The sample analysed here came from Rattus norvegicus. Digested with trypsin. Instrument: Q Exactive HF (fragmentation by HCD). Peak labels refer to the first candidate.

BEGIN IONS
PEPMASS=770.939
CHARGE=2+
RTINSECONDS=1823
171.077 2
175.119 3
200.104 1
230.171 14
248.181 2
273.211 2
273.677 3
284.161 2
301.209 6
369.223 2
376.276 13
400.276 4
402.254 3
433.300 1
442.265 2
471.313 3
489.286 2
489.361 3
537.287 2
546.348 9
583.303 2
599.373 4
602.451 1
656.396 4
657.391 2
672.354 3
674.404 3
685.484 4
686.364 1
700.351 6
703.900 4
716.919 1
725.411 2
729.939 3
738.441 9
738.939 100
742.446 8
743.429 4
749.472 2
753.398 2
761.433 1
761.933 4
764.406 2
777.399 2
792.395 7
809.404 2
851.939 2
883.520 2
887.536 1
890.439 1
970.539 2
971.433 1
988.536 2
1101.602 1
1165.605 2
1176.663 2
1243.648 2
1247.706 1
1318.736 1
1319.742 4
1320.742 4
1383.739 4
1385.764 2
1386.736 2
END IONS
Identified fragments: y1 (376.276); y2 (489.361); y3 (602.451); y4 (749.472); b1 (301.209); b2 (402.254); b3 (489.286); b6 (792.395); b9 (1165.605); y4-CH4SO (685.484); y6-CH4SO (887.536); y9-CH4SO (1176.663); b9-CH4SO (1101.602); a1 (273.211); prec-CH4SO(2+) (738.939); prec-H2O(2+) (761.933); intact tag (230.171)
Putative peptide: (+229.16)-ATSTSDM(+15.99)LLK(+229.16) (confidence 0.90)
Mods: a TMT 6/10/11-plex tag on the N-terminus, oxidation on M7 and a TMT 6/10/11-plex tag on K10; Calculated monoisotopic mass: 1539.8584 Da; Explained intensity: 56%; Species: Rattus norvegicus; Order not shown by the fragments: T4-D6